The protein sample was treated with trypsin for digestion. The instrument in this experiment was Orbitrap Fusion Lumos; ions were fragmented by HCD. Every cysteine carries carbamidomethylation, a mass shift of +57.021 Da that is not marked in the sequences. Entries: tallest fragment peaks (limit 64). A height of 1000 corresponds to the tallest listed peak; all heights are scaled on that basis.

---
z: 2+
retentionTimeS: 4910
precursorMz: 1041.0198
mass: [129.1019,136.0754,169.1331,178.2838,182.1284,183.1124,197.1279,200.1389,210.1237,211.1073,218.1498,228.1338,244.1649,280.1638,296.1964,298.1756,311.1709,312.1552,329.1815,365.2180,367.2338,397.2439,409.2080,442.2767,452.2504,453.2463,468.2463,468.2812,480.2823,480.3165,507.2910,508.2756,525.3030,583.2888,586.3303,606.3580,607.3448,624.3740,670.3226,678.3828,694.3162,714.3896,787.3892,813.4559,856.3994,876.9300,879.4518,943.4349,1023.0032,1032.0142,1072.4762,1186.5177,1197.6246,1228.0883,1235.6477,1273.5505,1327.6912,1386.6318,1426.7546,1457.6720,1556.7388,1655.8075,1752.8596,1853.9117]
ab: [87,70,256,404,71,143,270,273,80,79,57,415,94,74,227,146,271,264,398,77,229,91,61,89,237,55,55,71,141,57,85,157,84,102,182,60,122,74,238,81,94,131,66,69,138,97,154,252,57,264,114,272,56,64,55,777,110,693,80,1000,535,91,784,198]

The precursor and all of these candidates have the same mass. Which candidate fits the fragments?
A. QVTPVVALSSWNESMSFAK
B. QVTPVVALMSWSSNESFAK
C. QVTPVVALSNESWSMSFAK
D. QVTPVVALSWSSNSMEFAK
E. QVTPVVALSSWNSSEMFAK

Answer: C
Totals of matched b and y ions: 18 for A, 15 for B, 21 for C, 15 for D and 15 for E.

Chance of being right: 0.99
Ions assigned: 218.15 [y2 +AK] | 365.22 [y3 +F] | 452.25 [y4 +S] | 583.29 [y5 +M] | 670.32 [y6 +S] | 856.40 [y7 +W] | 943.43 [y8 +S] | 1072.48 [y9 +E] | 1186.52 [y10 +N] | 1273.55 [y11 +S] | 1386.63 [y12 +L] | 1457.67 [y13 +A] | 1556.74 [y14 +V] | 1655.81 [y15 +V] | 1752.86 [y16 +P] | 876.93 [y16++] | 1853.91 [y17 +T] | 228.13 [b2 +QV] | 329.18 [b3 +T] | 525.30 [b5 +PV] | 624.37 [b6 +V] | 129.10 [y1-H2O] | 210.12 [b2-H2O] | 211.11 [b2-NH3] | 311.17 [b3-H2O] | 312.16 [b3-NH3] | 409.21 [b4-NH3] | 507.29 [b5-H2O] | 508.28 [b5-NH3] | 606.36 [b6-H2O] | 607.34 [b6-NH3] | 678.38 [b7-NH3] | 200.14 [a2] | 1032.01 [parent-H2O++] | 169.13 [int(PV-CO)] | 197.13 [int(PV)] | 280.16 [int(VTP-H2O)] | 296.20 [int(PVV)] | 298.18 [int(VTP)] | 367.23 [int(PVVA)] | 397.24 [int(VTPV)] | 480.32 [int(PVVAL)]